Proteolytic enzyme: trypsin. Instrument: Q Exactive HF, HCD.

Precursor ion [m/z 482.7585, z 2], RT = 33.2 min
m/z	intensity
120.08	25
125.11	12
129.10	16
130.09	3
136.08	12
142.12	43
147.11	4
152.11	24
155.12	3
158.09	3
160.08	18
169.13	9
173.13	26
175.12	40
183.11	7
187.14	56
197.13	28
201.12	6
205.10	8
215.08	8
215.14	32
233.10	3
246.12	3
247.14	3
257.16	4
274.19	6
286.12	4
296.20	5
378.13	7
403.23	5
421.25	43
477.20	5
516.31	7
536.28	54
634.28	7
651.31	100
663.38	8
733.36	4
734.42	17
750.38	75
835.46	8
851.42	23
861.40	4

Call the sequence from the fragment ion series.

Precursor: m/z 482.7585; charge: 2+; neutral mass: 963.502 Da.

y series, reading in from the C-terminus, initial value water plus a proton (19.018):
y1 175.12: +156.10 = R
y2 274.19: +99.07 = V
y3 421.25: +147.06 = F
y4 536.28: +115.03 = D
y5 651.31: +115.03 = possibly D
y6 750.38: +99.07 = V
y7 851.42: +101.04 = T
The last y ion falls 113.09 short of MH+, which corresponds to L/I

Putting the steps together: LTV{115.03}DFVR. This is not a full sequence. Mass does not tell L from I, so L stands for either.

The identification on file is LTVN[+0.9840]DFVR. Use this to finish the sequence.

115.03: N[+0.9840], 115.027 by calculation
The whole peptide comes to 963.503 Da, against 963.502 measured.

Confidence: 99%
Interpreted peaks:
120.08 immonium F
158.09 y1-17
173.13 int. TV-28
175.12 y1
183.11 int. TV-18
187.14 a2
197.13 b2-18
201.12 int. TV
215.14 b2
247.14 int. FV
257.16 y2-17
274.19 y2
296.20 b3-18
378.13 int. N[+0.9840]DF
421.25 y3
477.20 int. VN[+0.9840]DF
536.28 y4
634.28 y5-17
651.31 y5
750.38 y6
851.42 y7